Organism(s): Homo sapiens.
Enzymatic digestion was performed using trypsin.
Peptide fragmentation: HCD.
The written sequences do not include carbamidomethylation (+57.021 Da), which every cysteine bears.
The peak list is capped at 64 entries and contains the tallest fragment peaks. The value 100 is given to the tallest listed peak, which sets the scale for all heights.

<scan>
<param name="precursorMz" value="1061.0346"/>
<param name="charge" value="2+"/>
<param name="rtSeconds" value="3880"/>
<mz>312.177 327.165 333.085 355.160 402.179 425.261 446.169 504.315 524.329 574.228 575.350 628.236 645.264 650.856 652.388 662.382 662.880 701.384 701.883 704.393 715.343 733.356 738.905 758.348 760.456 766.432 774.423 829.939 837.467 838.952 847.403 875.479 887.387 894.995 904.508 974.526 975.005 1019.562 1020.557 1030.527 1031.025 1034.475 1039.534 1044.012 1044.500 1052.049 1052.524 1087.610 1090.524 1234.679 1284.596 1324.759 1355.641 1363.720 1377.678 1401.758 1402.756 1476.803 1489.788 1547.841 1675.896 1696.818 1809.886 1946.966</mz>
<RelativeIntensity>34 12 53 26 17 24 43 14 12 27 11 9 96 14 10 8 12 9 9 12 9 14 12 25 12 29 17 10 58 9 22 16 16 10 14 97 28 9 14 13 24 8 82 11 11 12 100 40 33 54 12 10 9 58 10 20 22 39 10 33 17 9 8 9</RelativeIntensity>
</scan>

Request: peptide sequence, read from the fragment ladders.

Precursor record: m/z 1061.0346 | charge 2+ | neutral mass 2120.055 Da.

y-ion series, C-terminus onward, starting at 19.018 (water plus a proton):
y2 312.177: +293.159 = a gap that fits H + R (order open)
y3 425.261: +113.084 = L/I
y4 524.329: +99.068 = V
y5 652.388: +128.059 = Q
y6 766.432: +114.044 = N
y7 837.467: +71.035 = A
y8 974.526: +137.059 = H
y9 1087.610: +113.084 = L/I
y10 1234.679: +147.069 = F
y11 1363.720: +129.041 = E
y12 1476.803: +113.083 = L/I
y13 1547.841: +71.038 = A
y14 1675.896: +128.055 = Q
End of the y ladder to MH+: 445.17 = an unassigned stretch

Reading the b ions from the N-terminus, with a proton (1.007) as the start:
b? 333.085: +332.078 = an unassigned stretch
b? 446.169: +113.084 = L/I
b? 574.228: +128.059 = Q
b? 645.264: +71.036 = A
b? 758.348: +113.084 = L/I
b? 887.387: +129.039 = E
b? 1284.596: +397.209 = an unassigned stretch
b? 1355.641: +71.045 = A
b? 1696.818: +341.177 = an unassigned stretch
b? 1809.886: +113.068 = L/I
What remains between the final b ion and the whole peptide (MH+, less water)? 293.17 = a gap that fits H + R (order open)

Reading, N- to C-terminus: [gap 332.078]LQALEFLHANQVL[gap 293.159] (unresolved stretches are given as masses). L is written for L/I.

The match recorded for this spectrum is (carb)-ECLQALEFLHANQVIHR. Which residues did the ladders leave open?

(carb)-EC(cam) weighs 332.079, for the gap of 332.078.
HR weighs 293.160, for the gap of 293.159.
The peptide's calculated mass is 2120.059 Da.

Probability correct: 99%
Peak annotations: y_2 at 312.177, b_2 at 333.085, CLQ internal at 402.179, y_3 at 425.261, b_3 at 446.169, y_4 at 524.329, b_4 at 574.228, b_5-NH3 at 628.236, b_5 at 645.264, y_5 at 652.388, y_12^2 at 738.905, b_6 at 758.348, y_6 at 766.432, y_13^2 at 774.423, y_14-NH3^2 at 829.939, y_7 at 837.467, b_7 at 887.387, y_15^2 at 894.995, y_8 at 974.526, y_16^2 at 975.005, precursor-NH3^2 at 1052.524, y_9 at 1087.610, y_10 at 1234.679, b_10 at 1284.596, b_11 at 1355.641, y_11 at 1363.720, y_12 at 1476.803, y_13 at 1547.841, y_14 at 1675.896, b_14 at 1696.818, b_15 at 1809.886, b_16 at 1946.966